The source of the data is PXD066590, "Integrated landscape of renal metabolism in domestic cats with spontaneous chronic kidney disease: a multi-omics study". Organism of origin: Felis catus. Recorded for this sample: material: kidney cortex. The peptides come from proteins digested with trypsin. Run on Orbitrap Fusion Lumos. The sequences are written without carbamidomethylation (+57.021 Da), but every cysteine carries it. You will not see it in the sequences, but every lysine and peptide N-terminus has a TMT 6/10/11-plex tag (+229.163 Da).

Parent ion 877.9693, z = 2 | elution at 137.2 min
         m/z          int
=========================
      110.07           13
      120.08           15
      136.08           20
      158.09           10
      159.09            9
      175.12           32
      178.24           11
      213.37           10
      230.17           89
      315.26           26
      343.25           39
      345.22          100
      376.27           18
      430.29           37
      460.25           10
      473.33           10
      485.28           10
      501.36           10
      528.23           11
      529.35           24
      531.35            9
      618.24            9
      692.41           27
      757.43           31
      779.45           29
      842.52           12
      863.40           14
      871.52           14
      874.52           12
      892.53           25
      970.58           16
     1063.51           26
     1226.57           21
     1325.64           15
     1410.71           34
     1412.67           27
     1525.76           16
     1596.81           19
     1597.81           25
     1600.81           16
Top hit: ISVYSIMGGSADGLR
Estimated probability: 0.99
Elemental formula: C73[13C]4H128N19[15N]O24S | Calculated monoisotopic mass: 1753.9236 Da | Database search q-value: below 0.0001 | From protein: Protein transport protein Sec31A (SEC31A, A0ABI7YAX8) | Protein positions: 328-342 | Organism: Felis catus | Precursor neutral mass: 1753.924 Da | Residues whose order the peaks leave open: M7-A11, G13-L14
Ions assigned: 136.08: imm Y, 158.09: y1-NH3, 175.12: y1, 230.17: cleaved tag, 315.26: a1, 343.25: b1, 345.22: y3, 430.29: b2, 460.25: y4, 501.36: a3, 529.35: b3, 692.41: b4, 779.45: b5, 863.40: y9, 874.52: b6-H2O, 892.53: b6, 1063.51: y11, 1226.57: y12, 1325.64: y13, 1410.71: b12, 1412.67: y14